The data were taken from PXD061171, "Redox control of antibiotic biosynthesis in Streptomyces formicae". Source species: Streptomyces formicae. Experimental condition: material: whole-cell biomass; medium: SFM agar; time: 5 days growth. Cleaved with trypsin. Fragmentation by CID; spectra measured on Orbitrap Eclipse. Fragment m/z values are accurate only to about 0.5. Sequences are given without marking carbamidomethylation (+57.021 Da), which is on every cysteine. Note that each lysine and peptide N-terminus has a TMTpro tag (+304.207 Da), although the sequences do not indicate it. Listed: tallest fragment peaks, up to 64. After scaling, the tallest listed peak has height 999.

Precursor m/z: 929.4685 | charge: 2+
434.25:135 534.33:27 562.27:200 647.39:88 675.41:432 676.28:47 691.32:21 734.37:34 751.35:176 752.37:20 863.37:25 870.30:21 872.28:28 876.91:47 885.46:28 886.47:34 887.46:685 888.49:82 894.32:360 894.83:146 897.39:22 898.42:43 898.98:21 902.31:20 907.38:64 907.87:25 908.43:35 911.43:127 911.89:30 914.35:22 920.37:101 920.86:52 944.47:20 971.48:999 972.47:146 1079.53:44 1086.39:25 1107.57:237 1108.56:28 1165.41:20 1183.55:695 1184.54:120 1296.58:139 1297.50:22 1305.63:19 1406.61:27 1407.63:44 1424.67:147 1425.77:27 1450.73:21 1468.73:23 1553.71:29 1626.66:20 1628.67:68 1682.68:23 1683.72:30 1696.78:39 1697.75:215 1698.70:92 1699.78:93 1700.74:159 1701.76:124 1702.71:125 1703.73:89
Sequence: EQLPDGYPTYGTGR
Confidence: near certain, 99%
Other contenders: none found
PTMs: only the fixed ones; Formula: C76[13C]7H125N19[15N]2O27; Theoretical neutral mass: 1856.9229 Da; Precursor error: -0.3 ppm; Bonds covered: 11 of 13; From protein: Secreted protein (KY5_1062c, A0A291Q2U2); Residues: 25-38; Taxon: Streptomyces formicae; Measured neutral mass: 1856.922 Da
Explained peaks:
434.25: b1+
534.33: a2+
562.27: b2+
647.39: a3+
675.41: b3+
676.28: b3+ M+1
734.37: y7-NH3+
751.35: y7+
752.37: y7+ M+1
870.30: b5-NH3+
887.46: b5+
888.49: b5+ M+1
897.39: y8-NH3+
914.35: y8+
920.37: p-H2O++
944.47: b6+
971.48: y9+
972.47: y9+ M+1
1079.53: a7+
1086.39: y10+
1107.57: b7+
1108.56: b7+ M+1
1183.55: y11+
1184.54: y11+ M+1
1296.58: y12+
1297.50: y12+ M+1
1305.63: b9+
1406.61: y13-H2O+
1407.63: y13-NH3+
1424.67: y13+
1425.77: y13+ M+1
1450.73: b10-H2O+
1468.73: b10+
1626.66: b12+
1683.72: b13+